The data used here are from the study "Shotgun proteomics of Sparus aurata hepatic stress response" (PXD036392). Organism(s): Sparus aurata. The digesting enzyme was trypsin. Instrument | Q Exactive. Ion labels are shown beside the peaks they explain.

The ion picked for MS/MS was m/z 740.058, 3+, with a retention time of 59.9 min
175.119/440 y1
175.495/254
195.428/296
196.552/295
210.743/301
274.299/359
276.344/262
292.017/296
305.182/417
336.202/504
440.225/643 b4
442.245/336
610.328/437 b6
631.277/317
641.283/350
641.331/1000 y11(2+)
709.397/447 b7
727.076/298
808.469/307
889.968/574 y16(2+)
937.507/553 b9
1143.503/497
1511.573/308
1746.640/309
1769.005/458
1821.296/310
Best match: RAPDAVVIDSTTRDQAALYR
Match confidence: fairly high, 90%
Elemental formula: C94H156N30O32
Calculated monoisotopic mass: 2217.1502 Da
Bonds covered: 5 of 19
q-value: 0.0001
From protein: Peroxisomal multifunctional enzyme type 2 (HSD17B4, A0A671UV56)
Position in protein: 486-505
Protein's organism: Sparus aurata
Neutral mass: 2217.152 Da